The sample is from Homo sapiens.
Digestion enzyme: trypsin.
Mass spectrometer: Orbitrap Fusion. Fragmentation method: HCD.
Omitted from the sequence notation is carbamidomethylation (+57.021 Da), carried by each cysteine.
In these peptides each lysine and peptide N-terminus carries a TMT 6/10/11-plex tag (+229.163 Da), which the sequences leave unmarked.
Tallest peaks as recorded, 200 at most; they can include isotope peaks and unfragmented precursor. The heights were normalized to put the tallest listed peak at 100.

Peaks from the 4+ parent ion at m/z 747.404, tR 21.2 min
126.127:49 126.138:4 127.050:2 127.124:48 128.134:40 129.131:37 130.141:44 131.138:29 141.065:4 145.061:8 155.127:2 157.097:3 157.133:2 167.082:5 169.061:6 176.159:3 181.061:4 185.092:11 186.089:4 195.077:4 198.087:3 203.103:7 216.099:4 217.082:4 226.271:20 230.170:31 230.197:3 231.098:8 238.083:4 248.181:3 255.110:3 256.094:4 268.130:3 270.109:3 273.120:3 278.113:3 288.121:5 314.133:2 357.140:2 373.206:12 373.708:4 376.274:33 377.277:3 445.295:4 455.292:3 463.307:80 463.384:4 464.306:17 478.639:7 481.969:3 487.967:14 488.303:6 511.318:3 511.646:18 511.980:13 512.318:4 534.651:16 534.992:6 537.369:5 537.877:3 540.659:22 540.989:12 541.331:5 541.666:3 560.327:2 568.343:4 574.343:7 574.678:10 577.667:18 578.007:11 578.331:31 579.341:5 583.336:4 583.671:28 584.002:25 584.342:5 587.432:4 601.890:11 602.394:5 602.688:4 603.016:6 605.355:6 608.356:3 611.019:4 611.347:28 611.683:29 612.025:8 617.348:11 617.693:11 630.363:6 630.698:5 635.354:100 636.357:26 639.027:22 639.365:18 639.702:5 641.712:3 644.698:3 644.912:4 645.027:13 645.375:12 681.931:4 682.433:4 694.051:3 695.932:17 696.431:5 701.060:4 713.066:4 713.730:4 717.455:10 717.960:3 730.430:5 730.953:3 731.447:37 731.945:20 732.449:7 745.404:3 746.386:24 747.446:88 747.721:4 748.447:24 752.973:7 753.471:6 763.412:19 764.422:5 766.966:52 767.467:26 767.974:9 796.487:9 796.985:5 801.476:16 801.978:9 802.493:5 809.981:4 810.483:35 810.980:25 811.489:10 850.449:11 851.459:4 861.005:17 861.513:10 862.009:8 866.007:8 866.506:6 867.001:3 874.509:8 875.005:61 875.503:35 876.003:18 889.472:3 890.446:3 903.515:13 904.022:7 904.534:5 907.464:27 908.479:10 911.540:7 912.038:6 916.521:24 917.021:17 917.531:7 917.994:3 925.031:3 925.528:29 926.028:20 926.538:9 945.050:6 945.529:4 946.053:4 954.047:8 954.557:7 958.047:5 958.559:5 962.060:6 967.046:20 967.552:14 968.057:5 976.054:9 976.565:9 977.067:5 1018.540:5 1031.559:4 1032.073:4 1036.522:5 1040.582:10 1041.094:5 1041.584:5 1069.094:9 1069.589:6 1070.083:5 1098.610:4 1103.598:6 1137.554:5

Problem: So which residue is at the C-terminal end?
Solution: Lysine (K).

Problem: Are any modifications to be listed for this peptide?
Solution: No, none to report.

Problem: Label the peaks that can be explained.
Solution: 376.27 = y1 +K, 463.31 = y2 +S, 578.33 = y3 +D, 635.35 = y4 +G, 763.41 = y5 +Q, 850.45 = y6 +S, 907.46 = y7 +G, 1036.52 = y8 +E, 1137.55 = y9 +T, 587.43 = b1 +K, 537.37 = b3++ +KE, 601.89 = b4++ +E, 695.93 = b6++ +ST, 731.45 = b7++ +A, 487.97 = b7+++, 766.97 = b8++ +A, 511.65 = b8+++, 810.48 = b9++ +S, 540.66 = b9+++, 875.01 = b10++ +E, 583.67 = b10+++, 925.53 = b11++ +T, 617.35 = b11+++, 976.05 = b12++ +T, 1040.58 = b13++ +E, 694.05 = b13+++, 1069.09 = b14++ +G, 713.07 = b14+++, 445.30 = y2-H2O, 560.33 = y3-H2O, 745.40 = y5-H2O, 373.21 = y5-H2O++, 889.47 = y7-H2O, 890.45 = y7-NH3, 801.48 = b9-H2O++, 866.01 = b10-H2O++, 916.52 = b11-H2O++, 967.05 = b12-H2O++, 1031.56 = b13-H2O++, 1103.60 = b15-H2O++, 127.05 = int(GS-H2O), 145.06 = int(GS), 185.09 = int(TT-H2O), 186.09 = int(QG), 198.09 = int(SQ-H2O), 203.10 = int(TT), 216.10 = int(SQ), 217.08 = int(ES), 231.10 = int(ET), 255.11 = int(GSQ-H2O), 270.11 = int(ASE-H2O), 273.12 = int(GSQ), 288.12 = int(ASE), 230.17 = intact tag, 126.13 = tag reporter, 127.12 = tag reporter, 128.13 = tag reporter, 129.13 = tag reporter, 130.14 = tag reporter, 131.14 = tag reporter, 373.71 = y5-H2O++ iso1, 377.28 = y1 iso1, 464.31 = y2 iso1, 488.30 = b7+++ iso1, 511.98 = b8+++ iso1, 512.32 = b8+++ iso2, 540.99 = b9+++ iso1, 584.00 = b10+++ iso1, 584.34 = b10+++ iso2, 602.39 = b4++ iso1, 636.36 = y4 iso1, 696.43 = b6++ iso1, 731.95 = b7++ iso1, 732.45 = b7++ iso2, 764.42 = y5 iso1, 767.47 = b8++ iso1, 767.97 = b8++ iso2, 801.98 = b9-H2O++ iso1, 810.98 = b9++ iso1, 811.49 = b9++ iso2, 851.46 = y6 iso1, 866.51 = b10-H2O++ iso1, 867.00 = b10-H2O++ iso2, 875.50 = b10++ iso1, 876.00 = b10++ iso2, 917.02 = b11-H2O++ iso1, 917.53 = b11-H2O++ iso2, 926.03 = b11++ iso1, 926.54 = b11++ iso2, 967.55 = b12-H2O++ iso1, 968.06 = b12-H2O++ iso2, 1069.59 = b14++ iso1, 1070.08 = b14++ iso2

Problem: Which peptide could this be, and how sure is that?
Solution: KKEESTAASETTEGSQGDSK (99%)

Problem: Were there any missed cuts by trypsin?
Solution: Missed cleavage count: 2; located after K1 and K2.

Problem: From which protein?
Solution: CREB-binding protein (CREBBP, Q92793), residues 1564 to 1583.